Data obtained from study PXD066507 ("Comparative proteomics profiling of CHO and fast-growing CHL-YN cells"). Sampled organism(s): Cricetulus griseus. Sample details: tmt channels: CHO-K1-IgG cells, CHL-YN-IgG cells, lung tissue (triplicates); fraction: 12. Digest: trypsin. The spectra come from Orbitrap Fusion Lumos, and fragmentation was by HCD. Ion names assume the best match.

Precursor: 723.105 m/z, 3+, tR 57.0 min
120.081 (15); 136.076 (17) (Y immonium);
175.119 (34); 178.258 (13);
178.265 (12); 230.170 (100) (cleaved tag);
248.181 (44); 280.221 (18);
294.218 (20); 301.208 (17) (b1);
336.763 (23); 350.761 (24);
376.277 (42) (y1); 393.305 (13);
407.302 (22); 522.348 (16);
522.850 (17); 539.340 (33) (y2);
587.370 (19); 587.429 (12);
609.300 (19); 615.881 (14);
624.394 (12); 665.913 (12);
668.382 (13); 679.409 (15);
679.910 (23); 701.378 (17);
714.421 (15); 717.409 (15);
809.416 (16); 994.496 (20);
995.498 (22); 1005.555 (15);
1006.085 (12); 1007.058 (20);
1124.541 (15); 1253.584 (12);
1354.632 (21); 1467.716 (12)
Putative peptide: [TMT6plex]-AISEQTGK[TMT6plex]ELLYK[TMT6plex]
Confidence: probable
Runners-up: none
Monoisotopic mass: 2166.2869 Da
Share of listed intensity explained: 25%
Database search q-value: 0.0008
Precursor neutral mass: 2166.293 Da